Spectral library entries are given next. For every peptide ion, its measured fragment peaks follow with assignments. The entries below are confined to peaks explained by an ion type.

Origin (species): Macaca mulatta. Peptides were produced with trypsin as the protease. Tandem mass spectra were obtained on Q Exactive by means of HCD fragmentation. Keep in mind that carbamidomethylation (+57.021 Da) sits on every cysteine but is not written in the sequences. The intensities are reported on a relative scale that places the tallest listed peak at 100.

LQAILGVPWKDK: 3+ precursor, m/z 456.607
{129.10, 31} "y1-H2O"
{130.09, 10} "y1-NH3"
{147.11, 16} "y1"
{225.12, 20} "b2-NH3"
{242.15, 43} "b2"
{262.14, 16} "y2"
{313.19, 22} "b3"
{328.18, 18} "y5-H2O++"
{337.19, 62} "y5++"
{355.23, 8} "int(AILG)"
{390.23, 28} "y3"
{412.23, 18} "int(PWK)"
{471.77, 7} "y8++"
{527.26, 6} "int(PWKD)"
{563.84, 15} "y10++"
{576.31, 17} "y4"
{673.36, 100} "y5"
{829.45, 29} "y7"
{942.53, 27} "y8"
Probability correct: 0.99

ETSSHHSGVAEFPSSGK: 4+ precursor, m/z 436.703
{102.06, 12} "a1"
{110.07, 3} "imm. H"
{120.08, 100} "imm. F"
{129.10, 10} "y1-H2O"
{130.09, 2} "y1-NH3"
{147.11, 5} "y1"
{157.10, 2} "int(GV)"
{167.08, 2} "int(PS-H2O)"
{185.09, 4} "int(PS)"
{186.12, 2} "y2-H2O"
{201.09, 6} "int(AE)"
{203.10, 3} "a2"
{204.13, 8} "y2"
{213.09, 2} "b2-H2O"
{229.12, 1} "y5-H2O++"
{231.10, 1} "b2"
{238.13, 27} "y5++"
{254.11, 2} "int(PSS-H2O)"
{272.12, 1} "int(PSS)"
{273.16, 2} "y3-H2O"
{291.17, 12} "y3"
{311.66, 1} "y6++"
{329.15, 1} "int(PSSG)"
{348.16, 1} "int(AEF)"
{360.19, 2} "y4-H2O"
{374.65, 1} "b7-H2O++"
{378.20, 20} "y4"
{403.16, 8} "b8-H2O++"
{412.17, 3} "b8++"
{452.70, 16} "b9-H2O++"
{457.24, 7} "y5-H2O"
{461.70, 8} "b9++"
{475.25, 32} "y5"
{488.22, 11} "b10-H2O++"
{497.22, 10} "b10++"
{524.21, 1} "b5-H2O"
{552.74, 8} "b11-H2O++"
{561.74, 9} "b11++"
{622.32, 1} "y6"
{661.27, 2} "b6-H2O"
{679.27, 1} "b6"
{805.32, 3} "b8-H2O"
{823.34, 2} "b8"
{904.39, 4} "b9-H2O"
{922.41, 2} "b9"
{975.42, 3} "b10-H2O"
{993.44, 2} "b10"
{1104.46, 1} "b11-H2O"
{1122.48, 2} "b11"
Probability correct: 0.99

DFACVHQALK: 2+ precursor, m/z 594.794
{101.07, 13} "imm. Q"
{110.07, 18} "imm. H"
{120.08, 34} "imm. F"
{129.10, 40} "y1-H2O"
{130.09, 39} "y1-NH3"
{133.04, 23} "imm. C(cam)"
{147.11, 76} "y1"
{235.11, 100} "a2"
{260.20, 6} "y2"
{263.10, 52} "b2"
{331.24, 12} "y3"
{334.14, 15} "b3"
{428.23, 6} "y7++"
{459.29, 6} "y4"
{463.75, 24} "y8++"
{537.28, 11} "y9++"
{695.42, 19} "y6"
{855.44, 27} "y7"
{926.49, 34} "y8"
{929.39, 12} "b8"
Probability correct: 0.99

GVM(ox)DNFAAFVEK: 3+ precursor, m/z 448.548
{120.08, 100} "imm. F"
{129.10, 34} "a2"
{130.09, 3} "y1-NH3"
{143.08, 3} "int(AA)"
{147.11, 11} "y1"
{157.10, 5} "b2"
{191.12, 10} "int(FA-CO)"
{219.11, 18} "int(FA)"
{229.12, 3} "int(VE)"
{240.13, 4} "b3-CH4SO"
{258.15, 21} "y2-H2O"
{261.65, 4} "y4++"
{263.07, 4} "int(M(ox)D)"
{276.15, 19} "y2"
{318.18, 4} "int(AFV)"
{375.22, 19} "y3"
{469.20, 3} "b5-CH4SO"
{522.29, 22} "y4"
{533.20, 9} "b5"
{593.33, 24} "y5"
{664.37, 15} "y6"
{680.27, 13} "b6"
Probability correct: 0.99

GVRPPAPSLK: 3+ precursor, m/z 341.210
{129.10, 100} "a2"
{130.09, 28} "y1-NH3"
{147.11, 58} "y1"
{157.10, 23} "b2"
{167.08, 8} "int(PS-H2O)"
{173.13, 14} "int(SL-CO)"
{185.09, 23} "int(PS)"
{201.12, 8} "int(SL)"
{222.64, 32} "y4++"
{254.15, 29} "b5++"
{260.20, 9} "y2"
{313.20, 40} "b3"
{347.23, 26} "y3"
{410.25, 39} "b4"
{433.26, 8} "y8++"
{444.28, 66} "y4"
{578.34, 25} "b6"
Probability correct: 0.99